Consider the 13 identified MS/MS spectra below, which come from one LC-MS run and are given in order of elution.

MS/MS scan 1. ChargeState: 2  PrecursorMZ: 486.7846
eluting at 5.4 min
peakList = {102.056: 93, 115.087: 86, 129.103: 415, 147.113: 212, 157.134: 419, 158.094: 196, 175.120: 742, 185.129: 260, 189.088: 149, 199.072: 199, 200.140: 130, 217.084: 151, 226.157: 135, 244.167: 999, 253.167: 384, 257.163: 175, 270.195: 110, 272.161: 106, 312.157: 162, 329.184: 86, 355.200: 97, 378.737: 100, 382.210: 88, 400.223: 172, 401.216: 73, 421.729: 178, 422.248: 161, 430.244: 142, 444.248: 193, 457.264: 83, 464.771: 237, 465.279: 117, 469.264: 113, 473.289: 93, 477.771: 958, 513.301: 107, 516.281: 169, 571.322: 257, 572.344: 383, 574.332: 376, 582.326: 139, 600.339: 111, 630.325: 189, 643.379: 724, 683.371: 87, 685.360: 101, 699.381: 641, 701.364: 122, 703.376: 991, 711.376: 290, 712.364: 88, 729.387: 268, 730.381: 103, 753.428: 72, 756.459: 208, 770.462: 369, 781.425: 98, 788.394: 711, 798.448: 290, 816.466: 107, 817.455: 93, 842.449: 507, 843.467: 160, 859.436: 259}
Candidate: IRETAQVR
Confidence: almost certain, 99%
Competing matches: none found
Fragment ions: imm E (102.06) | y1-NH3 (158.09) | y1 (175.12) | b2-NH3 (253.17) | y2-NH3 (257.16) | b2 (270.20) | b3-NH3 (382.21) | TAQV internal (400.22) | y7-NH3^2 (421.73) | y7^2 (430.24) | y4 (473.29) | b5 (571.32) | y5 (574.33) | y6-H2O (685.36) | b6 (699.38) | y6 (703.38) | b7-NH3 (781.43) | b7 (798.45) | y7-NH3 (842.45)
Likely interfering peptide: LASANGPTGGK/2 at m/z 486.76, with y1 (147.11) | b2 (185.13) | b3 (272.16) | y6 (516.28) | y7 (630.33) | y8 (701.36) | b8 (712.36) | y9 (788.39) | y10 (859.44)

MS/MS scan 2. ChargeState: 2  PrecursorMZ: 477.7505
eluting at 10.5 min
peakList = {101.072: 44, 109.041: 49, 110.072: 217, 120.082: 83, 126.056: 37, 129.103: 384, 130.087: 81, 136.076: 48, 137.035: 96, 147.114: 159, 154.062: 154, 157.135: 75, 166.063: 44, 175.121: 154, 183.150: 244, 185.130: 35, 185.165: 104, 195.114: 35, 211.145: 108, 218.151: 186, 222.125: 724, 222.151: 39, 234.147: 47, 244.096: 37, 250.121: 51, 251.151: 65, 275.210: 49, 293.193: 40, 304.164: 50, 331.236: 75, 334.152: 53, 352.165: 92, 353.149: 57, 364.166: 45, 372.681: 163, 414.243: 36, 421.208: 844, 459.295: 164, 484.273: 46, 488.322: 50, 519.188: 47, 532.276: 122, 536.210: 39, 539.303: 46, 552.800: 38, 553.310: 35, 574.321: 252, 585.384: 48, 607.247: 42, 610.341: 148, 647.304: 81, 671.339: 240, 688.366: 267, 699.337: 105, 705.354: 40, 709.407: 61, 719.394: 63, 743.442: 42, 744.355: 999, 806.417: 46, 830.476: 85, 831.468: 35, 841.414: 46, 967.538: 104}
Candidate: LPPDVEER
Confidence: almost certain, 99%
Competing matches: none found
Fragment ions: y1 (175.12) | a2 (183.15) | b2 (211.15) | y2 (304.16) | y6-NH3^2 (364.17) | y6^2 (372.68) | y7^2 (421.21) | y4 (532.28) | y5 (647.30) | y6 (744.36) | y7 (841.41)
Likely interfering peptide: IVIHHSASPTVLR/3 at m/z 477.28, with y4 (488.32) | y7 (743.44) | y8 (830.48) | y9 (967.54)

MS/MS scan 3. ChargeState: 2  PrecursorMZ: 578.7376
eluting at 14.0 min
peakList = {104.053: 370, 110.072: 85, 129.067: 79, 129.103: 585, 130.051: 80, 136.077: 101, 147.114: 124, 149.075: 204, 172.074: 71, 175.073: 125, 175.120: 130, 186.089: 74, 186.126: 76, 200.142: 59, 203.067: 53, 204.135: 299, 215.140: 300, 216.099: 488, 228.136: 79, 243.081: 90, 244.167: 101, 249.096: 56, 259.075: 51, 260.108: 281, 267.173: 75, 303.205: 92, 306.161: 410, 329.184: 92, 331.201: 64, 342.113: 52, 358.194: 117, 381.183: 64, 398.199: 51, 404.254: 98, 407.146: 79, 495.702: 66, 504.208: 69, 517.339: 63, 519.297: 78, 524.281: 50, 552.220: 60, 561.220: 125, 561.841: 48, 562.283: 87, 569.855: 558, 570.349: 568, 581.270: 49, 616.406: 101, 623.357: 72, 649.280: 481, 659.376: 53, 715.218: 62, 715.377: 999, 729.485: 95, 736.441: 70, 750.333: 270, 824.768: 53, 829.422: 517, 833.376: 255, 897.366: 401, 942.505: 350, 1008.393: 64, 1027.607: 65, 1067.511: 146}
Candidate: MQM(+15.99)TPMDMR
Confidence: almost certain, 99%
Competing matches: none found
Fragment ions: imm M (104.05) | y1 (175.12) | b2-NH3 (243.08) | b2 (260.11) | y2 (306.16) | b3 (407.15) | y8-H2O^2 (504.21) | y5 (649.28) | y6 (750.33) | y7-CH4SO (833.38) | y7 (897.37) | y8-NH3 (1008.39)
Likely interfering peptide: QGNKLVLTVGK/2 at m/z 578.86, with y1 (147.11) | b2 (186.09) | y2 (204.14) | y3 (303.21) | y4 (404.25) | y5 (517.34) | y6 (616.41)

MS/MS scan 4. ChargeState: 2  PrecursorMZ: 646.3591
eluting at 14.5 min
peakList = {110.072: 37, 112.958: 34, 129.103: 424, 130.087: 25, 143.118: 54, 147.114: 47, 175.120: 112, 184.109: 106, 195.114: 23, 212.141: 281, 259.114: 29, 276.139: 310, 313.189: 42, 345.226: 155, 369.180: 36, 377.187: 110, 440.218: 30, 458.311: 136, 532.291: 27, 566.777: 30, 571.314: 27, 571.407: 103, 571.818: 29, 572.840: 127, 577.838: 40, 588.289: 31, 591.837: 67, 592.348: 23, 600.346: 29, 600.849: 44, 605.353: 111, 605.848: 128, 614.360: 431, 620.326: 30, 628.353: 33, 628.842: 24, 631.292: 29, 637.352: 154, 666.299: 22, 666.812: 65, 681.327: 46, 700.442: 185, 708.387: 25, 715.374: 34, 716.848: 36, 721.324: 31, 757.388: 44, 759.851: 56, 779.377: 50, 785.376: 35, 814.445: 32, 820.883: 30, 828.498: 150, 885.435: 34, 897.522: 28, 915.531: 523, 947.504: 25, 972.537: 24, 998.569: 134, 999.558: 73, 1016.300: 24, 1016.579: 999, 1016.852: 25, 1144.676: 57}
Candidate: M(+15.99)KTSQEIIGLR
Confidence: almost certain, 99%
Competing matches: none found
Fragment ions: y1 (175.12) | b2-CH4SO (212.14) | b2-NH3 (259.11) | b2 (276.14) | b3-CH4SO (313.19) | y3 (345.23) | b3 (377.19) | y4 (458.31) | y10^2 (572.84) | precursor-CH4SO^2 (614.36) | precursor-H2O^2 (637.35) | y6 (700.44) | b6 (721.32) | y7 (828.50) | y8-H2O (897.52) | y8 (915.53) | y9-H2O (998.57) | y9-NH3 (999.56) | y9 (1016.58) | y10 (1144.68)

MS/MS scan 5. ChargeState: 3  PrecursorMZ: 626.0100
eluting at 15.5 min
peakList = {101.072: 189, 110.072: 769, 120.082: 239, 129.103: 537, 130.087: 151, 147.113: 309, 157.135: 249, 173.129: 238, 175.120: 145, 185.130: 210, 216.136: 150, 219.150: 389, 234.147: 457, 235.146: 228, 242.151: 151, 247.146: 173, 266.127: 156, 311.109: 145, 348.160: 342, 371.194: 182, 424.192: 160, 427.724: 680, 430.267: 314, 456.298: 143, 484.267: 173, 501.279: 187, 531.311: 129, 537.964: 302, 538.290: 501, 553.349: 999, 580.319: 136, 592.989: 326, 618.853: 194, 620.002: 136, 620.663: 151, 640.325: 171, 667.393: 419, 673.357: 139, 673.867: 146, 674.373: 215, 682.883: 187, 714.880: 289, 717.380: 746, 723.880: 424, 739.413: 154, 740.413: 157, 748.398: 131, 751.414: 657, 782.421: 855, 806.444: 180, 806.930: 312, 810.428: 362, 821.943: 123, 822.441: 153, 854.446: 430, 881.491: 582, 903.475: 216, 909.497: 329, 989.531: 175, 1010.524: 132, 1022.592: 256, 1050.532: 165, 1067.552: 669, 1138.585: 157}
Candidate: VFQHQGLVLHGETPVSK
Confidence: almost certain, 99%
Competing matches: none found
Fragment ions: imm Q (101.07) | imm H (110.07) | imm F (120.08) | y1-H2O (129.10) | y1-NH3 (130.09) | y1 (147.11) | y2-H2O (216.14) | a2 (219.15) | y2 (234.15) | b2 (247.15) | QH internal (266.13) | y8^2 (427.72) | y4 (430.27) | y9^2 (484.27) | y14^3 (501.28) | y5 (531.31) | b10^2 (580.32) | y16^3 (592.99) | y12^2 (618.85) | precursor-H2O^3 (620.00) | b5 (640.33) | b12^2 (673.36) | y13-NH3^2 (674.37) | y13^2 (682.88) | b13-H2O^2 (714.88) | y7 (717.38) | b13^2 (723.88) | y14^2 (751.41) | y15-H2O^2 (806.44) | y15-NH3^2 (806.93) | b7 (810.43) | b15^2 (821.94) | b15^2 iso1 (822.44) | y8 (854.45) | b8 (909.50) | b9 (1022.59)
Likely interfering peptide: LAGEVDNPPLAR/2 at m/z 626.35, with y1 (175.12) | b2 (185.13) | b3 (242.15) | b4 (371.19) | y4 (456.30) | y5 (553.35) | y6 (667.39) | y7 (782.42) | y8 (881.49) | y10 (1067.55) | y11 (1138.59)

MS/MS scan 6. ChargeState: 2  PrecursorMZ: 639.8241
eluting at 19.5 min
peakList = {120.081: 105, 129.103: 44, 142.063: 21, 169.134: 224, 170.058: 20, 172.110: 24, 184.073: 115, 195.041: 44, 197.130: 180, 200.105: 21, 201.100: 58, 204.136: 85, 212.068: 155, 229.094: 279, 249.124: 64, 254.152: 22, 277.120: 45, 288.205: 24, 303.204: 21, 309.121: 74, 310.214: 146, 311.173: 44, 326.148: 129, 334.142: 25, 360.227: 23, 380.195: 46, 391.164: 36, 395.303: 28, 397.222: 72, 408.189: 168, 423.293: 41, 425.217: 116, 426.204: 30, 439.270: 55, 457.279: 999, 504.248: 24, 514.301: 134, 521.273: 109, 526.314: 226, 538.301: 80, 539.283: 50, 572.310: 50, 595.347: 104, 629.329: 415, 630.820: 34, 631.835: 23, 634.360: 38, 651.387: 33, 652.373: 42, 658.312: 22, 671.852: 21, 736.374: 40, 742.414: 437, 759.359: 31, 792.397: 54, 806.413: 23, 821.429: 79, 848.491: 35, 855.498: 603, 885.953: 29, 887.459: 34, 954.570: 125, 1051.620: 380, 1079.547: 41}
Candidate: QASSLYDPEIR
Confidence: highly likely, 90%
Competing matches: none found
Fragment ions: a2 (172.11) | b2 (200.11) | y2 (288.21) | y4 (514.30) | y5 (629.33) | precursor-H2O^2 (630.82) | y6 (792.40) | y7-H2O (887.46) | y9 (1079.55)
Likely interfering peptide: NNPVLIGDPGVGK/2 at m/z 640.36, with y2 (204.14) | b2 (229.09) | y3 (303.20) | b3 (326.15) | y4 (360.23) | b4 (425.22) | y5 (457.28) | b5 (538.30) | y6 (572.31) | b6 (651.39) | y8 (742.41) | y9 (855.50) | y10 (954.57) | y11 (1051.62)

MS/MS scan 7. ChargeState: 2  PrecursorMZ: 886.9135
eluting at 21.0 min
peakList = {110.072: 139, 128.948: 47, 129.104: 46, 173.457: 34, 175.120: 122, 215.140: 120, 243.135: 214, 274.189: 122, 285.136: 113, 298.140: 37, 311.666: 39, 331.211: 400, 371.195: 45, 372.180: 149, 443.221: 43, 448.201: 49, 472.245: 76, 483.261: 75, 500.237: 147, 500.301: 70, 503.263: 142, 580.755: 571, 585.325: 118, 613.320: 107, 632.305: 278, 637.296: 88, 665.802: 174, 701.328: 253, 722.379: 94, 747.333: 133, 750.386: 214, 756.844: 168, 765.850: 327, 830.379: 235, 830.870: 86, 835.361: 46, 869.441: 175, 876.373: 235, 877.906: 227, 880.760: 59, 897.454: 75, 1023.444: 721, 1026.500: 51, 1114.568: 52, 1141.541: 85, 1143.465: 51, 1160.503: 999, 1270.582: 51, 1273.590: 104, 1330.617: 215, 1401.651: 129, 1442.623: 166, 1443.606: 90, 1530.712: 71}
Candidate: IEEAGIHFEDEGDGVR
Confidence: almost certain, 99%
Competing matches: none found
Fragment ions: imm H (110.07) | y1 (175.12) | a2 (215.14) | b2 (243.14) | y2 (274.19) | HF internal (285.14) | y3 (331.21) | EAGI internal (371.20) | b3 (372.18) | b4 (443.22) | a5 (472.25) | b5 (500.24) | y5 (503.26) | y10^2 (580.76) | a6 (585.33) | b6 (613.32) | y6 (632.31) | y11^2 (637.30) | y12^2 (665.80) | y13^2 (701.33) | y7 (747.33) | b7 (750.39) | y14-H2O^2 (756.84) | y14^2 (765.85) | y15^2 (830.38) | y8 (876.37) | precursor-H2O^2 (877.91) | b8 (897.45) | y9 (1023.44) | b9 (1026.50) | b10 (1141.54) | y10-NH3 (1143.47) | y10 (1160.50) | b11 (1270.58) | y11 (1273.59) | y12 (1330.62) | y13 (1401.65) | b13 (1442.62) | y14 (1530.71)

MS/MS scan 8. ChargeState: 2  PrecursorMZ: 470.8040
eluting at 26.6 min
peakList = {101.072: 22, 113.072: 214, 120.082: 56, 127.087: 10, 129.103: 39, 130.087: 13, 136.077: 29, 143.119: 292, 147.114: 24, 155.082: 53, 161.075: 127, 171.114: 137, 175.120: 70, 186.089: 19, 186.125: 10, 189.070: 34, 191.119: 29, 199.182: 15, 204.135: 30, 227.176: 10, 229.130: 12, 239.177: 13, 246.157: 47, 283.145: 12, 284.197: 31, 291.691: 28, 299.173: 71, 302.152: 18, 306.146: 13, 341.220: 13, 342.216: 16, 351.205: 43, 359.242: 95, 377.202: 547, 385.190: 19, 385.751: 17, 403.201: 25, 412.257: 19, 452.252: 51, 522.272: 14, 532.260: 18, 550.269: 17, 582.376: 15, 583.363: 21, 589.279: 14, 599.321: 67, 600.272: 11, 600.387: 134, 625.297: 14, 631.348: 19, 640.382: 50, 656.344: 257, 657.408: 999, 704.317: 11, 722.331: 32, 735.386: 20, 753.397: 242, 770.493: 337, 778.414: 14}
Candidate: GLIGQIIAR
Confidence: almost certain, 99%
Competing matches: none found
Fragment ions: imm Q (101.07) | a2 (143.12) | b2 (171.11) | y1 (175.12) | GQ internal (186.09) | LI-CO internal (199.18) | LI internal (227.18) | y2-NH3 (229.13) | y2 (246.16) | b3 (284.20) | IGQ internal (299.17) | b4 (341.22) | y3-NH3 (342.22) | y3 (359.24) | y7^2 (385.75) | LIGQ internal (412.26) | b5-NH3 (452.25) | y5-NH3 (583.36) | y5 (600.39) | y6-NH3 (640.38) | y6 (657.41) | y7 (770.49)
Likely interfering peptide: GMPGFTFGK/2 at m/z 471.23, with y1 (147.11) | b2 (189.07) | y2 (204.14) | y3 (351.21) | y5 (599.32) | y6 (656.34) | y7 (753.40)

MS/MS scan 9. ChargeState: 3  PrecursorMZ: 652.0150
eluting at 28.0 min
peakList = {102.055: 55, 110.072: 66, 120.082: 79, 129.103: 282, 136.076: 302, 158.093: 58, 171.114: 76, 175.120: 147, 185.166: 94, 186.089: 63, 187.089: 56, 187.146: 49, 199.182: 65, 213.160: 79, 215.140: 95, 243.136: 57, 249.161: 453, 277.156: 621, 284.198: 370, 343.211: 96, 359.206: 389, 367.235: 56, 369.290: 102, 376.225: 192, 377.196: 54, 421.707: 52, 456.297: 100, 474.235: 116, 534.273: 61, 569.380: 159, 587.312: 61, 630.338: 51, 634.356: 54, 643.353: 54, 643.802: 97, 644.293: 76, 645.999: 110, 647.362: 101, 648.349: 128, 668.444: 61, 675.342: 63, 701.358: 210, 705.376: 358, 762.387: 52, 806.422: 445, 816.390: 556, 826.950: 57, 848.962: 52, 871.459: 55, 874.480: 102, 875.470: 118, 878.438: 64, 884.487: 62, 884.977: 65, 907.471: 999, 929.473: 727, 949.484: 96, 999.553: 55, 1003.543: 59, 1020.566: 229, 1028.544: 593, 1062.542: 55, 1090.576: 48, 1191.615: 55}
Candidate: AWKFGHDIDTDVIIPAR
Confidence: almost certain, 99%
Competing matches: none found
Fragment ions: imm H (110.07) | imm F (120.08) | y1-NH3 (158.09) | y1 (175.12) | y3 (343.21) | b7^2 (421.71) | y4 (456.30) | y5 (569.38) | b11^2 (643.80) | y6 (668.44) | b14^2 (806.42) | y15^2 (848.96) | y9 (999.55)
Likely interfering peptide: LGLITTGGTIAMR/2 at m/z 652.38, with b2 (171.11) | b3 (284.20) | y3 (377.20) | y7 (705.38) | y9 (907.47) | y10 (1020.57)

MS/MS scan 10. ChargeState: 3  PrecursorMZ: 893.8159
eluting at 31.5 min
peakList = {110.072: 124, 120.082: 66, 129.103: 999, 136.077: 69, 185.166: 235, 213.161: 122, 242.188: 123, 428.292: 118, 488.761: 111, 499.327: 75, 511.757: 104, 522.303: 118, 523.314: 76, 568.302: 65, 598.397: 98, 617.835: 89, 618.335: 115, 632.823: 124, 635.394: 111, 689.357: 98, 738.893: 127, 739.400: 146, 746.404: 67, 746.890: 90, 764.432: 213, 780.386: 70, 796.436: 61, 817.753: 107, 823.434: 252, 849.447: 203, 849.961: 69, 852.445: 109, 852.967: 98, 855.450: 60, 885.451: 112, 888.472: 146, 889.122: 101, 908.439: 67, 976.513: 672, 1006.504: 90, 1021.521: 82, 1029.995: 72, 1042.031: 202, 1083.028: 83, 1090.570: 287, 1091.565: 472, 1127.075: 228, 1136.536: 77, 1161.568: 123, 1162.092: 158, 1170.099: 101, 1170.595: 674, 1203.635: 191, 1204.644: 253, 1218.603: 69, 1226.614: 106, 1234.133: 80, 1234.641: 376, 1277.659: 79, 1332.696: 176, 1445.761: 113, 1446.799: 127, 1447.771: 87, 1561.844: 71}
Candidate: VLKSAVANAEHNLELNPDELFVTR
Confidence: almost certain, 99%
Competing matches: none found
Fragment ions: imm H (110.07) | imm F (120.08) | a2 (185.17) | b2 (213.16) | b4 (428.29) | y8^2 (488.76) | b5 (499.33) | y4 (522.30) | b6 (598.40) | b12^2 (617.84) | b12^2 iso1 (618.34) | y5 (635.39) | b14^2 (738.89) | b14^2 iso1 (739.40) | y6 (764.43) | b16^2 (852.45) | y8 (976.51) | y9 (1090.57) | y21-NH3^2 (1161.57) | y21^2 (1170.10) | y10 (1203.64) | y10 iso1 (1204.64) | y22^2 (1234.13) | b12 (1234.64) | y11 (1332.70) | y12 (1445.76)

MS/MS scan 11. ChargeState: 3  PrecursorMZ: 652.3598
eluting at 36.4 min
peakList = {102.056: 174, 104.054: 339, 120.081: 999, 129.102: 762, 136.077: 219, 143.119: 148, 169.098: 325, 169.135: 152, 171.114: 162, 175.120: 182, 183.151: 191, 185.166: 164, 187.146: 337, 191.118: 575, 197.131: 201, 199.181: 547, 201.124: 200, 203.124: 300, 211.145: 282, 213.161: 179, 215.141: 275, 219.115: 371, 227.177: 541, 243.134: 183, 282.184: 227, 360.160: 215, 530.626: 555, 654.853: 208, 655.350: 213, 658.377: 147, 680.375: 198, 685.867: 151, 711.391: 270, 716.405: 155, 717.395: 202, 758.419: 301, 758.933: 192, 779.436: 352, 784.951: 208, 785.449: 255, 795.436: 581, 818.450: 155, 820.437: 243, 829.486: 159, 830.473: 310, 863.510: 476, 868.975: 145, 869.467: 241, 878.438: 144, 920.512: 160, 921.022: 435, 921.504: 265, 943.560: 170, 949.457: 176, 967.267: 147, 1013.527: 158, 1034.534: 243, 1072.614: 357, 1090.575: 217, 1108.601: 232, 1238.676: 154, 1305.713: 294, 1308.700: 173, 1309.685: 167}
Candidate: AFFPALAESELVDYKVR
Confidence: highly likely, 90%
Competing matches: none found
Fragment ions: imm E (102.06) | imm F (120.08) | imm Y (136.08) | y1 (175.12) | a2 (191.12) | b2 (219.12) | PAL internal (282.18) | y14^3 (530.63) | y11^2 (654.85) | y11^2 iso1 (655.35) | y5 (680.38) | y12^2 (711.39) | y6 (779.44) | y14^2 (795.44) | y15^2 (868.98) | y9-H2O (1090.58) | y9 (1108.60) | y11 (1308.70)

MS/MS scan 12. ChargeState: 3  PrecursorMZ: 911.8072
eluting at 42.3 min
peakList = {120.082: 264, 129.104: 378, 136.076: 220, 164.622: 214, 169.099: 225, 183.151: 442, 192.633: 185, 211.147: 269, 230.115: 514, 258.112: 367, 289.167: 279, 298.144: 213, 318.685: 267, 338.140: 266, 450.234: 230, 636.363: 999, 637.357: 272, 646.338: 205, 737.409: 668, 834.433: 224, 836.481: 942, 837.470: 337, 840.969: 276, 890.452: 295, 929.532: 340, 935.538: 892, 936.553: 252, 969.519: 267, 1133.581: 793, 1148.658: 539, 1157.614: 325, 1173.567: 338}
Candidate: QEPLPAESPFWTMANVVVTPHIGGR
Confidence: highly likely, 90%
Competing matches: none found
Fragment ions: imm F (120.08) | PA internal (169.10) | PL-CO internal (183.15) | PL internal (211.15) | a2 (230.12) | b2 (258.11) | y3 (289.17) | PAE internal (298.14) | y6^2 (318.69) | b3-NH3 (338.14) | b4-H2O (450.23) | y6 (636.36) | y7 (737.41) | y8 (836.48) | y9 (935.54) | y21^2 (1133.58) | y11 (1148.66)

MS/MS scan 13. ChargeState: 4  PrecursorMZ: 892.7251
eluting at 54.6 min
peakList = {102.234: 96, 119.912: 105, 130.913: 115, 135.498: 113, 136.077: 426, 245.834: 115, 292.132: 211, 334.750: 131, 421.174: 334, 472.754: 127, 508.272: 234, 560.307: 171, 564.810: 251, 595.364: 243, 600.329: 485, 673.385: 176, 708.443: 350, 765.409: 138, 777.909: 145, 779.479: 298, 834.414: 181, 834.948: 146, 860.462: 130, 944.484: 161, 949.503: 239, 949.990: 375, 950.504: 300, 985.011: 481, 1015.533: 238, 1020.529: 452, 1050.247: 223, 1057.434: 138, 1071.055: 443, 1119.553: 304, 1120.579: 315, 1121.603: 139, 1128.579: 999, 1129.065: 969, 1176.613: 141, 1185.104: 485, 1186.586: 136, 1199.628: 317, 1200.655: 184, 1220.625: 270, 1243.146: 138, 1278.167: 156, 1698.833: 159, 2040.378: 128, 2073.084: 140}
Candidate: AGYEPGKQIALAIDTAATELYRDGIYNLAGEGVK
Confidence: highly likely, 90%
Competing matches: none found
Fragment ions: imm Y (136.08) | b3 (292.13) | b4 (421.17) | b9^2 (472.75) | b10^2 (508.27) | y6 (560.31) | b11^2 (564.81) | PGKQIA internal (595.36) | b12^2 (600.33) | y7 (673.39) | y14^2 (777.91) | b9 (944.48) | y17^2 (949.50) | y9 (950.50) | y18^2 (985.01) | b10 (1015.53) | y19^2 (1020.53) | y20^2 (1071.06) | y21-H2O^2 (1119.55) | y11 (1120.58) | y21^2 (1128.58) | y22-NH3^2 (1176.61) | y22^2 (1185.10) | b12 (1199.63) | y23^2 (1220.63)

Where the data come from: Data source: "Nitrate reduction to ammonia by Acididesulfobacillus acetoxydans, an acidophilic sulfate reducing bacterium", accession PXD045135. The biological source of the sample is Acididesulfobacillus acetoxydans. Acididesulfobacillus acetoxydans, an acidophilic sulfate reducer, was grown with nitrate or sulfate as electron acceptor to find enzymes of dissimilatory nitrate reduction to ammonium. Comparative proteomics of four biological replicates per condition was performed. Cells sonicated, proteins reduced, alkylated, captured by protein aggregation capture, trypsin digested, C8 cleanup; nanoLC EASY-nLC1000 C18 50 min gradient, Orbitrap Exploris 480 DDA, MaxQuant LFQ. The digestion used trypsin. MS/MS on Orbitrap Exploris 480, fragmentation by HCD.